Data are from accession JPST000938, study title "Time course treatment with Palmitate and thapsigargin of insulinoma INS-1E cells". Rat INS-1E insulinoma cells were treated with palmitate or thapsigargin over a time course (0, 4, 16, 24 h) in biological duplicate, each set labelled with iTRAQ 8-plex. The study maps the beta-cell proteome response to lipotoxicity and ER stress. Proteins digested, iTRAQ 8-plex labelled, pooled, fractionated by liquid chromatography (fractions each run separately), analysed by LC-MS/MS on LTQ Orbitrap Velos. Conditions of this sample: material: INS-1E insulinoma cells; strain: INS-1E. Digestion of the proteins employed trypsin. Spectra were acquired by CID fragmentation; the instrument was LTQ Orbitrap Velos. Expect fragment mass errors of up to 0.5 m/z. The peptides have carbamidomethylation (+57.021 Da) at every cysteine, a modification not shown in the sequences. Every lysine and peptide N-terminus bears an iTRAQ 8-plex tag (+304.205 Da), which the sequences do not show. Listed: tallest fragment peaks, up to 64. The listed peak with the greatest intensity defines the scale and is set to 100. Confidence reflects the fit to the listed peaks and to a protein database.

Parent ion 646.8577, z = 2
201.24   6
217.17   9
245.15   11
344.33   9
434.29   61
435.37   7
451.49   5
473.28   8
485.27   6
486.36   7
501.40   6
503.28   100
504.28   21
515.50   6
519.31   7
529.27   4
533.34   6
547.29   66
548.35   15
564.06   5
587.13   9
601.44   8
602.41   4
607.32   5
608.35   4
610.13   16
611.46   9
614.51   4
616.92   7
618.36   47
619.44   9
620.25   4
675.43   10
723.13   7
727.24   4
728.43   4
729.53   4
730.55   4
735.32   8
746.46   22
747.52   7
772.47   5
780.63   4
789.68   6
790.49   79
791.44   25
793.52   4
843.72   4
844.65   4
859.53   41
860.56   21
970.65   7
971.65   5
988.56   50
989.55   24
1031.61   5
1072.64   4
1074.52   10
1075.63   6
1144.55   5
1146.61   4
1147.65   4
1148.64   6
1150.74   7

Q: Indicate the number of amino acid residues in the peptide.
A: A total of 8 residues.

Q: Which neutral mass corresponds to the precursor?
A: It comes to 1291.701 Da, via (m/z − 1.00728) × 2.

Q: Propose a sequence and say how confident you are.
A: EIQDLQSR (0.85); or ELQDIQSR (0.10)
Leucine and isoleucine cannot be told apart here.

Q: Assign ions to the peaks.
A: {"y4": 503.28, "b4": 790.49, "b2": 547.29, "b1": 434.29, "y5": 618.36, "y7": 859.53, "b4 iso1": 791.44, "y6": 746.46, "y4 iso1": 504.28, "y7 iso1": 860.56, "b2 iso1": 548.35, "y2-NH3": 245.15, "b3": 675.43, "y5 iso1": 619.44, "b1 iso1": 435.37, "y6 iso1": 747.52, "a2": 519.31, "y4-NH3": 486.36, "y4-H2O": 485.27, "b4-H2O": 772.47, "b6": 1031.61, "b2-H2O": 529.27}

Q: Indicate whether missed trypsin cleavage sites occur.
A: It has none.

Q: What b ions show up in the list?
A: b1, b2, b3, b4 and b6.